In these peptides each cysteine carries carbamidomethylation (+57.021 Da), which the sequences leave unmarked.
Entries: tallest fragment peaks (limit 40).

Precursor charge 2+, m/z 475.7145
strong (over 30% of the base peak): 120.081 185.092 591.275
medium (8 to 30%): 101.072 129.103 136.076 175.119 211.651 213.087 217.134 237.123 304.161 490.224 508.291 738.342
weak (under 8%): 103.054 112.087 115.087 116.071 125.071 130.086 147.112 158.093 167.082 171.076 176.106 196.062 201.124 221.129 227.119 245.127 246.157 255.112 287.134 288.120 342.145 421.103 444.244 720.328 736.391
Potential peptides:
  DPFTGEER (prob. 0.99)
Elemental formula: C40H59N11O16
Monoisotopic mass: 949.4141 Da
Precursor mass error: +0.3 ppm
Cleavages seen: 5 of 7
From protein: DNA-binding protein (H16_B1248, Q0K1T6)
Organism: Cupriavidus necator
Neutral mass: 949.414 Da
Order not fixed by the main ion series: D1-P2, G5-E6
Peak labels:
112.087,imm. R-NH3
120.081,imm. F
158.093,y1-NH3
175.119,y1
185.092,a2
213.087,b2
217.134,int PF-CO
245.127,int PF
287.134,y2-NH3
288.120,int TGE
304.161,y2
342.145,b3-H2O
490.224,y4
591.275,y5
720.328,y6-H2O
738.342,y6

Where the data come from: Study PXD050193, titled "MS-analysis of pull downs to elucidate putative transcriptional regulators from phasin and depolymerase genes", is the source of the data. Sample species: Cupriavidus necator H16. Promoter pull-down assays with crude protein extracts of a Ralstonia eutropha (Cupriavidus necator) H16-derived PHA copolymer-producing strain were used to find putative transcriptional regulators of the phasin gene phaP1 and the depolymerase genes phaZ3 and phaZ5. Extracts came from the growth phase (24 h, basal PHA) and the PHA-accumulation phase (72 h) on canola oil. Sample conditions: strain: Re2058/pCB113 (derived from H16); material: promoter pull-down eluate from crude protein extract; medium: mineral salts medium with canola oil and urea; treatment: promoter DNA pull-down. Digestion protease: trypsin. The peptides were measured on Q Exactive HF. Fragment peaks have been charge-reduced to 1+ wherever their charge could be determined.